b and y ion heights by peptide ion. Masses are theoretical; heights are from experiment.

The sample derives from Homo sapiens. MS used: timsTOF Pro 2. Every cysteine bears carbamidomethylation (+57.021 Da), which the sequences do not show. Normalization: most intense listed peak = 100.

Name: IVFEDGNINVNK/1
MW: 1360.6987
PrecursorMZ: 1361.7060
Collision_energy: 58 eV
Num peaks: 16
261.156 53 y2
360.228 28 b3
474.267 68 y4
489.271 100 b4
587.351 76 y5
604.298 82 b5
758.416 71 y7
775.362 63 b7
873.442 38 y8
888.446 51 b8
1002.485 62 y9
1002.489 49 b9
1101.557 80 b10
1149.553 52 y10
1215.600 11 b11
1248.622 48 y11

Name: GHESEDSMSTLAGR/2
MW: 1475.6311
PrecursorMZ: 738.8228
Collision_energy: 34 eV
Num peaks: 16
232.140 51 y2
324.130 100 b3
411.162 59 b4
540.205 54 b5
604.341 9 y6
655.232 65 b6
735.382 43 y7
742.264 43 b7
822.414 48 y8
873.304 30 b8
937.441 21 y9
1066.483 38 y10
1153.515 60 y11
1174.468 54 b11
1245.505 9 b12
1282.558 10 y12

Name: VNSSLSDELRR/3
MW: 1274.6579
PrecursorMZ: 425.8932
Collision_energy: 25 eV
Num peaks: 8
287.177 46 y4^2+
388.206 37 y6^2+
444.749 40 y7^2+
488.265 47 y8^2+
531.781 42 y9^2+
573.347 11 y4
588.802 100 y10^2+
888.490 10 y7

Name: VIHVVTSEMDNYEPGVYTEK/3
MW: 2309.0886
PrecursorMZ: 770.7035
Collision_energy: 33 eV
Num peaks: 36
276.155 16 y2
350.219 32 b3
377.203 4 y3
397.208 32 y7^2+
433.243 29 b8^2+
449.287 28 b4
461.729 23 y8^2+
540.266 43 y4
543.261 20 y9^2+
548.355 22 b5
556.276 30 b10^2+
600.283 43 y10^2+
613.298 55 b11^2+
639.335 14 y5
649.403 21 b6
657.796 20 y11^2+
694.829 46 b12^2+
696.356 21 y6
736.435 30 b7
759.351 46 b13^2+
793.409 100 y7
836.388 17 b15^2+
865.478 16 b8
885.922 20 b16^2+
922.452 25 y8
967.454 7 b17^2+
996.518 38 b9
1017.977 15 b18^2+
1049.475 20 y18^2+
1085.515 20 y9
1111.545 21 b10
1199.558 7 y10
1225.588 12 b11
1314.585 11 y11
1388.651 18 b12
1517.694 12 b13

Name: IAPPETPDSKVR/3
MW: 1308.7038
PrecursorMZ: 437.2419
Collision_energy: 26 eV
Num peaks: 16
245.161 35 y4^2+
274.187 12 y2
351.201 16 y6^2+
401.725 23 y7^2+
402.282 9 y3
489.314 40 y4
508.277 16 b5
514.772 38 y9^2+
563.299 100 y10^2+
598.817 16 y11^2+
604.341 12 y5
609.324 16 b6
701.394 30 y6
802.442 12 y7
931.484 19 y8
1028.537 13 y9

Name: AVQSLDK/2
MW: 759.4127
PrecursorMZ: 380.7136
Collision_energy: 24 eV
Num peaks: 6
262.140 18 y2
299.171 28 b3
375.224 19 y3
462.256 37 y4
590.314 100 y5
689.383 33 y6

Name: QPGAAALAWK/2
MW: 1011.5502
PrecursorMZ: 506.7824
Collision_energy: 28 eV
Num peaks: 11
333.192 26 y2
354.177 17 b4
404.229 26 y3
517.313 39 y4
588.350 100 y5
659.388 75 y6
680.373 10 b8
730.425 27 y7
787.446 50 y8
866.452 8 b9
884.499 28 y9

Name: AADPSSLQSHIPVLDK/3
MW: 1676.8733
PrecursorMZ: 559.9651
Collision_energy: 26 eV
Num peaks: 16
258.108 12 b3
375.224 7 y3
529.225 5 b6
571.345 10 y5
575.335 7 y10^2+
618.851 11 y11^2+
662.367 12 y12^2+
684.429 6 y6
710.893 100 y13^2+
768.407 34 y14^2+
803.925 8 y15^2+
821.488 7 y7
908.520 3 y8
1036.579 13 y9
1149.663 3 y10
1236.695 6 y11

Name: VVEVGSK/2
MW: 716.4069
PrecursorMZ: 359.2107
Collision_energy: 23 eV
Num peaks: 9
199.144 3 b2
234.145 4 y2
291.166 25 y3
328.187 4 b3
390.235 22 y4
427.255 1 b4
484.277 1 b5
519.277 100 y5
618.346 85 y6